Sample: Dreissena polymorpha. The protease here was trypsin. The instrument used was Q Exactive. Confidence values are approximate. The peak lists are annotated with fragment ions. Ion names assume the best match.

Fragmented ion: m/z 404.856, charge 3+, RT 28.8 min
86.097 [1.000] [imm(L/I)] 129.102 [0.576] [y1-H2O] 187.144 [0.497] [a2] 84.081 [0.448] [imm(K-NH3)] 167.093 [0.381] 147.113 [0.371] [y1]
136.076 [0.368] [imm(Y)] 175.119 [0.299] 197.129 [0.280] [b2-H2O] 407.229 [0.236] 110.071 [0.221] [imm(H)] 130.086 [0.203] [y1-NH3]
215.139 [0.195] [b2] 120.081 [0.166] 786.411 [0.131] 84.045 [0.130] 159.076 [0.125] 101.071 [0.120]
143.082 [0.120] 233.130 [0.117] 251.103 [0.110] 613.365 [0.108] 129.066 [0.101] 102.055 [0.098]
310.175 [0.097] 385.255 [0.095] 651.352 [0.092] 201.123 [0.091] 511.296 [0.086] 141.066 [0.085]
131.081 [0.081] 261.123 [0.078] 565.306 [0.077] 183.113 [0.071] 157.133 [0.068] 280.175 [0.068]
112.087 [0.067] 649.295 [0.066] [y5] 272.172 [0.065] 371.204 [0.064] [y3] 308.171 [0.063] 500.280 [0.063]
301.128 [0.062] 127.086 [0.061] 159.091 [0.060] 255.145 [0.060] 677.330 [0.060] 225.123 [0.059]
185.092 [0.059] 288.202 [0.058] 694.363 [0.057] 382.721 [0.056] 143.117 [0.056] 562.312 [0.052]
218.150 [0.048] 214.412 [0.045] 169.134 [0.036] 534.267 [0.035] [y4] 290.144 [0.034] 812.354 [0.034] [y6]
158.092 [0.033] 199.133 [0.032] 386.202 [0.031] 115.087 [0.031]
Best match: TLADYDYHSK - 99%
Modified residues: none
Molecular formula: C54H77N13O19
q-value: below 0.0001
Species: Dreissena polymorpha
Order taken from the database: T1-L2, A3-D4, H8-S9